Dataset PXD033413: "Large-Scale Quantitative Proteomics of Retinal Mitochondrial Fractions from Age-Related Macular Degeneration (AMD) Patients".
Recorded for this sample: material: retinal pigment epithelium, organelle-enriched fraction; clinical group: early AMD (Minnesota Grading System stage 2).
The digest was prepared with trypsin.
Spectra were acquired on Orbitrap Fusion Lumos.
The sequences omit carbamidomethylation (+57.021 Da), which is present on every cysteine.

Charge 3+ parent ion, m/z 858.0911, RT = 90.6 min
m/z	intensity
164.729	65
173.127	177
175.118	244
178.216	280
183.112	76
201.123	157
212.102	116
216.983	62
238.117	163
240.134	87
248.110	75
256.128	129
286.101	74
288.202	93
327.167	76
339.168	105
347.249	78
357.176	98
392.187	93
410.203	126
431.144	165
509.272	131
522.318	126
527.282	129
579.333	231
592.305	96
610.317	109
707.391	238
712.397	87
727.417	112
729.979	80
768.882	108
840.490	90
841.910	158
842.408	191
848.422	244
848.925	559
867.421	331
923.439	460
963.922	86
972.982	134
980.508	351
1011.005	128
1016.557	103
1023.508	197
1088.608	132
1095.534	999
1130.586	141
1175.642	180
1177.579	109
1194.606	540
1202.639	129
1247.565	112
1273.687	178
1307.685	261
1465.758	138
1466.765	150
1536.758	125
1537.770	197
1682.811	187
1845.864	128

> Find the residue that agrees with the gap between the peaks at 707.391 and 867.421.
Between the peaks lies a gap of 160.030, matching cysteine (C) with carbamidomethylation, for which the residue mass is 160.031.

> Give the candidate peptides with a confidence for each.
{"VTGPTATVYGCGTLVDLCQGPHLR": 0.99}

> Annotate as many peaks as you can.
{"a2": 173.127, "y1": 175.118, "b2-H2O": 183.112, "b2": 201.123, "int(TGP-H2O)": 238.117, "b3-H2O": 240.134, "int(TGP)": 256.128, "y2": 288.202, "int(GPTA)": 327.167, "int(TGPT)": 357.176, "b6-H2O": 509.272, "y4": 522.318, "b6": 527.282, "y5": 579.333, "b7-H2O": 610.317, "y6": 707.391, "y15²⁺": 841.910, "y15²⁺ 13C": 842.408, "y7": 867.421, "y16²⁺": 923.439, "y17²⁺": 972.982, "y8": 980.508, "y18²⁺": 1023.508, "y9": 1095.534, "y10-NH3": 1177.579, "y10": 1194.606, "b13-H2O": 1247.565, "y11": 1307.685, "y13": 1465.758, "y13 13C": 1466.765, "y15": 1682.811, "y16": 1845.864}

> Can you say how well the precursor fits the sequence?
Error in ppm: -2.3 (calculated m/z 858.0931).

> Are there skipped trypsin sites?
Missed cleavages: none.

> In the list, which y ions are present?
y1, y2, y4, y5, y6, y7, y8, y9, y10, y11, y13, y15, y16, y17 and y18.

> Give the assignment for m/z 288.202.
The signal at m/z 288.202 corresponds to y2, namely the last 2 residues (LR), charge 1+.